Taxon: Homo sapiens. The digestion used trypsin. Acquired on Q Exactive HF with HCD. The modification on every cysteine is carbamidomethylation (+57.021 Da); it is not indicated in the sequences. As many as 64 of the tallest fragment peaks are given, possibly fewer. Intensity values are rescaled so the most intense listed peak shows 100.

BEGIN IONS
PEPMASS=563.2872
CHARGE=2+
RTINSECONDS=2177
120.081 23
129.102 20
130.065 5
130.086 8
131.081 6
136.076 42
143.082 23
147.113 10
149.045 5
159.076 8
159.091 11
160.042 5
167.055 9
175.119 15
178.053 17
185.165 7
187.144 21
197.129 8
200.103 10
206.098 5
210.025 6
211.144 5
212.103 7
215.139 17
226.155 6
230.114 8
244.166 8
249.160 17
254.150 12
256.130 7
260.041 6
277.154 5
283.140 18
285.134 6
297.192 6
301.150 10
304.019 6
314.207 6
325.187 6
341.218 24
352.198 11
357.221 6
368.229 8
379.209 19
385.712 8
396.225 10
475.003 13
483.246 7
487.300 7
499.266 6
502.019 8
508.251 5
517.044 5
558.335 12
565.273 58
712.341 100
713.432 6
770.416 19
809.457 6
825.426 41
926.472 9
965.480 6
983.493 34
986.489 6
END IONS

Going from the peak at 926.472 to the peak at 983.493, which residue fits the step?
It works out to 57.021, which fits glycine (G) (residue mass 57.021).

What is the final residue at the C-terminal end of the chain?
R, arginine.

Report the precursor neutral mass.
1124.560 Da, from (m/z − 1.00728) × 2.

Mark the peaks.
120.081: imm F
131.081: internal GT-CO
143.082: b2
159.076: internal GT
175.119: y1
187.144: internal TL-CO
197.129: internal TL-H2O
200.103: b3
212.103: internal AGT-H2O
215.139: internal TL
230.114: internal AGT
283.140: y5^2
301.150: b4
379.209: y3
396.225: b5-H2O
483.246: y9-H2O^2
508.251: y4
565.273: y5
712.341: y6
825.426: y7
926.472: y8
965.480: y9-H2O
983.493: y9

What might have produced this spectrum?
AAGTLFGEGFR
Reliability: 99%
Probable second peptide in the scan: LYTLVLTDPDAPSRK/3 at m/z 563.64, with y1 147.113, b2 277.154, y4 487.300, y5 558.335, y7 770.416, y9 986.489